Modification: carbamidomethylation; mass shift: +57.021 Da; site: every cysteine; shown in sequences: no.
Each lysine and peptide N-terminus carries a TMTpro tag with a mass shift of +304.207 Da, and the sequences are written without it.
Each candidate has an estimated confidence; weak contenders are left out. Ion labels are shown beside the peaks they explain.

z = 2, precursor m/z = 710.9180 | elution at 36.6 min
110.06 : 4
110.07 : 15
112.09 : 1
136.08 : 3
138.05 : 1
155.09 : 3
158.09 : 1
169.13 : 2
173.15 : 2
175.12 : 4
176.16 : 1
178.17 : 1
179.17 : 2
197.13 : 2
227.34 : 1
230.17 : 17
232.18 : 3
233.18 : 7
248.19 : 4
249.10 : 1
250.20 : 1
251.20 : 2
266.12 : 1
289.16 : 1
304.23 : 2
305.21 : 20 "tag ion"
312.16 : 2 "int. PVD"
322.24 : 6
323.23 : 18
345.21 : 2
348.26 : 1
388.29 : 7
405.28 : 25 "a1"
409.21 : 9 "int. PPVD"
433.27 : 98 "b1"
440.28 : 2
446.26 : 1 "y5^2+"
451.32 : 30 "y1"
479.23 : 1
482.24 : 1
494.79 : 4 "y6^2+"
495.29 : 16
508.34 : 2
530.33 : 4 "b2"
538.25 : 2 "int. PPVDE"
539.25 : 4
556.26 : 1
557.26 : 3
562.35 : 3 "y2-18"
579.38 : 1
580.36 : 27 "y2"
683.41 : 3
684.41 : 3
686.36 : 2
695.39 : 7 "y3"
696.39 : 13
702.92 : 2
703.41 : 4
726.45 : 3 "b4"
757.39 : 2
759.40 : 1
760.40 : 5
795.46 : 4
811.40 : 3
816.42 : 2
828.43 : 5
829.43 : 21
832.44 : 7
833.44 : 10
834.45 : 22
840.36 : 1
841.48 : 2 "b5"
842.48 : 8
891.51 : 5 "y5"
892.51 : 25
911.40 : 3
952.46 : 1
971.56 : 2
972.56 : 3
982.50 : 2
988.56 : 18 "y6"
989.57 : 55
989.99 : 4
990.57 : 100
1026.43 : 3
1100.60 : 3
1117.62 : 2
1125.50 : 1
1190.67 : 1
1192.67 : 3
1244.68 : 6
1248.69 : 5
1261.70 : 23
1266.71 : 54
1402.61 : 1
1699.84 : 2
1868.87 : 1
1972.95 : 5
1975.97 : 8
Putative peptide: QPPVDEK
Confidence in the match: 90%
Alternatives: -
Modified residues: only the fixed ones
Elemental formula: C51[13C]14H107N11[15N]4O19
Explained intensity: 31%
Cleavages seen: 5 of 6
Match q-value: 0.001
Source protein: Glutathione S-transferase A6 (Gsta6, Q6AXY0)
Species: Rattus norvegicus
Observed mass: 1419.821 Da
Order not fixed by the main ion series: P3-V4

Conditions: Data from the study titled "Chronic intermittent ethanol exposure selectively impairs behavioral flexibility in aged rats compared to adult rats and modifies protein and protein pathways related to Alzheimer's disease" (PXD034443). The origin of the sample is Rattus norvegicus. The digest was prepared with trypsin. Source instrument: Q Exactive HF.